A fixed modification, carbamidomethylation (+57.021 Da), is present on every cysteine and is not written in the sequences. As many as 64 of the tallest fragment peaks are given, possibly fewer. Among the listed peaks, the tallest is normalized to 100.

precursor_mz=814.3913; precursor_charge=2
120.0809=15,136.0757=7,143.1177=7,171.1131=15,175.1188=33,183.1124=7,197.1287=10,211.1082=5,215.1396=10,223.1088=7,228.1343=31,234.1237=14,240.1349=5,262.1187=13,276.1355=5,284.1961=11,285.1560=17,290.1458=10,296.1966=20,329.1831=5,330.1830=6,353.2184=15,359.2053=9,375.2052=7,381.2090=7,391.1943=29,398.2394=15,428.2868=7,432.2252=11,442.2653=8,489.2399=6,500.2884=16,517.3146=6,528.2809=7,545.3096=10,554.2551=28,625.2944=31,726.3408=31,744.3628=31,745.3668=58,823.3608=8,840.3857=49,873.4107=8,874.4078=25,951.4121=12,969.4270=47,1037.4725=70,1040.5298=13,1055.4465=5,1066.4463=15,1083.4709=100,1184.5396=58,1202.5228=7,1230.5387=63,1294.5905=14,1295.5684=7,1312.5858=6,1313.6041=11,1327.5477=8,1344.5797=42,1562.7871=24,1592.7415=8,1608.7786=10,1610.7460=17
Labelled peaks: y1 +R (175.1188), y2 +D (290.1458), y3 +T (391.1943), y4 +Y (554.2551), y5 +A (625.2944), y6 +T (726.3408), y7 +N (840.3857), y8 +E (969.4270), y9 +N (1083.4709), y10 +F (1230.5387), y11 +N (1344.5797), b2 +LG (171.1131), b3 +L (284.1961), b4 +N (398.2394), b5 +F (545.3096), y7-NH3 (823.3608), y8-H2O (951.4121), y9-NH3 (1066.4463), y11-NH3 (1327.5477), b4-NH3 (381.2090), b5-NH3 (528.2809), a2 (143.1177), a5 (517.3146), internal LN (228.1343), internal NF-CO (234.1237), internal NF (262.1187), internal GLN (285.1560), internal LNF (375.2052), internal GLNF (432.2252), immonium F (120.0809), immonium Y (136.0757)
Proposed sequence: LGLNFNENTAYTDR
Confidence in the match: 0.99
Modified residues: none | Calculated mass: 1626.7638 Da | Explained intensity: 58% | Order not shown by the fragments: L1-G2

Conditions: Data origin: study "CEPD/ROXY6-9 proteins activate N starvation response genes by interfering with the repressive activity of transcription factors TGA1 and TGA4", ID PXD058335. The sample comes from Arabidopsis thaliana. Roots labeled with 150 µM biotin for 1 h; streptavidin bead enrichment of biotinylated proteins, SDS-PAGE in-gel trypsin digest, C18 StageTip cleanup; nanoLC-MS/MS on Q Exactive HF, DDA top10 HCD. Experimental condition: strain: Col-0; material: root; treatment: biotin 150 µM, 1 h; extract: streptavidin pull-down of biotinylated proteins. The digesting enzyme was trypsin. Spectra were acquired on Q Exactive HF. The software merged each recognised isotope cluster into one peak at charge 1.